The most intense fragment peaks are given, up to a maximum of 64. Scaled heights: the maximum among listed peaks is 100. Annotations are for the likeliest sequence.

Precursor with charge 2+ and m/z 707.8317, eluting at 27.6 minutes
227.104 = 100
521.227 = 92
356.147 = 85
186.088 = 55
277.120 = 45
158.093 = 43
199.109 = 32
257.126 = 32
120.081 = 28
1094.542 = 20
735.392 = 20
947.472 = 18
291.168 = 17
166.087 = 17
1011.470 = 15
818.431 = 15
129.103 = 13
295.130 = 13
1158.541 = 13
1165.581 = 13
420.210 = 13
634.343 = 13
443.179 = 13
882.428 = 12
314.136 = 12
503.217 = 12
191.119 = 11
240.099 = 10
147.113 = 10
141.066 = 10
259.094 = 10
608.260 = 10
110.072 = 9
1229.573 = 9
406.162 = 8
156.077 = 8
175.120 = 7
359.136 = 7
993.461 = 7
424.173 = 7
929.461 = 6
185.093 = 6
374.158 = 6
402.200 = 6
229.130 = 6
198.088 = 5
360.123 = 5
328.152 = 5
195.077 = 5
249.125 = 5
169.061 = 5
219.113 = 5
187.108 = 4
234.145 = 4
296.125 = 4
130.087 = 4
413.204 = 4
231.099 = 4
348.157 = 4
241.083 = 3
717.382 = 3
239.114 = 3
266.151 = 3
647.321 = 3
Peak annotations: 186.09 b2, 158.09 a2, 257.13 b3, 120.08 imm(F), 1094.54 y10-CH4SO, 735.39 y7, 947.47 y9-CH4SO, 291.17 y3, 1011.47 y9, 818.43 y8-CH4SO, 129.10 y1-H2O, 1158.54 y10, 1165.58 y11-CH4SO, 420.21 y4, 634.34 y6, 882.43 y8, 240.10 b3-NH3, 147.11 y1, 1229.57 y11, 993.46 y9-H2O, 402.20 y4-H2O, 229.13 a3, 169.06 b2-NH3, 234.15 y2, 130.09 y1-NH3, 348.16 internal AFE, 717.38 y7-H2O, 239.11 b3-H2O
Potential peptides: {"NAAFEM(ox)TLTEGSK": "99%"}
Molecular formula: C59H95N15O23S
Calculated monoisotopic mass: 1413.6446 Da
Precursor error: +3.0 ppm
Share of listed intensity explained: 42%
Cleavages seen: 10 of 12
Species: Homo sapiens
Order taken from the database: N1-A2, L8-T9

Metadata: Species: Homo sapiens. Note that fragmentation was by HCD.